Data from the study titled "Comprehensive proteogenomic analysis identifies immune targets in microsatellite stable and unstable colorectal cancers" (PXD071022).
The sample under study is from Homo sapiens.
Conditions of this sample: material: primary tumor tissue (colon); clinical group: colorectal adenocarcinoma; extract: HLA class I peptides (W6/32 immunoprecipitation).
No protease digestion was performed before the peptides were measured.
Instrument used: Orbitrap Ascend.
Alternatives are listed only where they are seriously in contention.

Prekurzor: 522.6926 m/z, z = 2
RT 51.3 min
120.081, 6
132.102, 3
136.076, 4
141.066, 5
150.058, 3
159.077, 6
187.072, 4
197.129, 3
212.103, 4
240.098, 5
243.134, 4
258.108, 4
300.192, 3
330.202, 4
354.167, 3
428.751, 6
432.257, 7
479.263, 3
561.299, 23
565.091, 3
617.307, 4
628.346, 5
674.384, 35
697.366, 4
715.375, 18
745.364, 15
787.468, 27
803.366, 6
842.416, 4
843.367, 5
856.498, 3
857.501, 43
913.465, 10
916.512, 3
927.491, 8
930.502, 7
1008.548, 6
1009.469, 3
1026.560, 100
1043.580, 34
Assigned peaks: imm F 120.081, y1 150.058, a2 159.077, b2 187.072
First choice: GEFDNAGGM(+15.99)M
Conf.: about even, 60%
Close rivals: something else - about even, 40%
Observed mass: 1043.371 Da